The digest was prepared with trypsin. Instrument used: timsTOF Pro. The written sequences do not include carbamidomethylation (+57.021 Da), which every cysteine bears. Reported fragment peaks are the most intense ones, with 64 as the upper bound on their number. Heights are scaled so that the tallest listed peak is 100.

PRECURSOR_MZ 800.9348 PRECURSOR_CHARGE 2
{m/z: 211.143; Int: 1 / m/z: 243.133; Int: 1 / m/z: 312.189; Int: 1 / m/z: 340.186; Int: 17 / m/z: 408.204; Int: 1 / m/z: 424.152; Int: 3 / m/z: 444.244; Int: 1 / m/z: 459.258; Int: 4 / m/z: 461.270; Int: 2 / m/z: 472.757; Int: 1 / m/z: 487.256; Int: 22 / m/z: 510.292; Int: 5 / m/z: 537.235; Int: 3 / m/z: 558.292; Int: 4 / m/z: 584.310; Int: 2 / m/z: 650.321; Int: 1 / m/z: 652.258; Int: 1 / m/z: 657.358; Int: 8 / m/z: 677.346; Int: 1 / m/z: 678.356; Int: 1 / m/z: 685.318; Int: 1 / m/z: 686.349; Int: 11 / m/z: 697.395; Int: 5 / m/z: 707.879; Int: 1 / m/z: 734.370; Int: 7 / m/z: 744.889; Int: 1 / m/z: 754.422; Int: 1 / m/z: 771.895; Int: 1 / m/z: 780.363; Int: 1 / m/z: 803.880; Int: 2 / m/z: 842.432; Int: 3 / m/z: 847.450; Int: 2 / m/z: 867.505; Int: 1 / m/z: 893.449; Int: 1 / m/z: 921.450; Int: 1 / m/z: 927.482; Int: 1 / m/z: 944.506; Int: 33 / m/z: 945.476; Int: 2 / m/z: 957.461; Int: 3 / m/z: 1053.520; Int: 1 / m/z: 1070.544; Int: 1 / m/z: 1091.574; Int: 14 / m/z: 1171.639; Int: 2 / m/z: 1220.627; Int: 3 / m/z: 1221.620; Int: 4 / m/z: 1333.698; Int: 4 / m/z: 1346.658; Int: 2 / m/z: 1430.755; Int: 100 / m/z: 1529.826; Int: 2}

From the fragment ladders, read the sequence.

The uncharged mass of the precursor at m/z 800.9348 (2+) is 1599.855 Da.

y ladder, read from the C-terminal end, beginning with water plus a proton (19.018):
y? 461.270: +442.252 = an open gap
y? 677.346: +216.076 = perhaps D + T, or E + S (order unknown)
y? 734.370: +57.024 = G
y? 847.450: +113.080 = L/I
y? 944.506: +97.056 = P
y? 1091.574: +147.068 = F
y? 1220.627: +129.053 = maybe E
y? 1333.698: +113.071 = L/I
y? 1430.755: +97.057 = P
y? 1529.826: +99.071 = V
From: last y ion; to: whole peptide (MH+); difference: 71.04 = A

The b ions, taken from the N-terminus, build up from a proton (1.007):
b? 510.292: +509.285 = an open gap
b? 657.358: +147.066 = F
b? 754.422: +97.064 = P
b? 867.505: +113.083 = L/I

Together the steps give AVPL(129.053 Da)FPLG(216.076 Da)(442.252 Da), with each open stretch written as its mass. I and L are not distinguished.

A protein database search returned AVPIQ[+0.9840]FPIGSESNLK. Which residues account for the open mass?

- Q[+0.9840]: calculated 129.043, observed 129.053
- SE: calculated 216.075, observed 216.076
- SNLK: calculated 442.254, observed 442.252
Peptide mass: 1599.851 Da (calculated).

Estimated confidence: 99%
Peaks accounted for: y13+ at 1430.755, y9+ at 944.506, int PIQ[+0.9840]F at 487.256, int PIQ[+0.9840] at 340.186, y10+ at 1091.574, b6+ at 657.358, y7+ at 734.370, int PIQ[+0.9840]FPI at 697.395, b5+ at 510.292, y11+ M+1 at 1221.620, y12+ at 1333.698, y11+ at 1220.627, y4+ at 461.270, y8+ at 847.450, int PIQ[+0.9840]FP at 584.310, y14+ at 1529.826, y9++ at 472.757, int IQ[+0.9840] at 243.133, y9-NH3+ at 927.482, int PI at 211.143, b8+ at 867.505, b7+ at 754.422, y6+ at 677.346, y4-NH3+ at 444.244